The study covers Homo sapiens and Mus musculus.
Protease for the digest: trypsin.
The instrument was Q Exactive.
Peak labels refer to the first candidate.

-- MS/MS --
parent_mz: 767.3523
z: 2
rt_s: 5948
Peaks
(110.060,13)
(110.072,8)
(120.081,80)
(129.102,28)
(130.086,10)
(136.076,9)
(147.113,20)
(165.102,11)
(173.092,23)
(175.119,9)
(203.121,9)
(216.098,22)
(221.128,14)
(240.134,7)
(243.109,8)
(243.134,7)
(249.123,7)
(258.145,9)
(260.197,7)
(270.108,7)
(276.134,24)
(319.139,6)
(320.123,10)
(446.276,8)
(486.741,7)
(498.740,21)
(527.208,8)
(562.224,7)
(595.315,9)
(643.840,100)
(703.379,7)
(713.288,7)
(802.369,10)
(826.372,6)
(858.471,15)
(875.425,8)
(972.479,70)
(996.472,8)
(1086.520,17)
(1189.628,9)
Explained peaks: y1 147.11; y2 260.20; y3 446.28; y5 703.38; y7 875.43; y8 972.48; y8^2 486.74; y9 1086.52; b3 320.12; b5 562.22; y1-18 129.10; y1-17 130.09; int. PGD 270.11; int. PGDQE 527.21; int. PGDQEW 713.29; F immonium 120.08
Proposed peptides:
  GDFQNPGDQEWLK (confidence 0.99)
Calculated monoisotopic mass: 1532.6896 Da
Intensity explained: 45%
Species: Homo sapiens
Neutral mass: 1532.690 Da
Residues whose order the peaks leave open: G1-F3, G7-D8, Q9-E10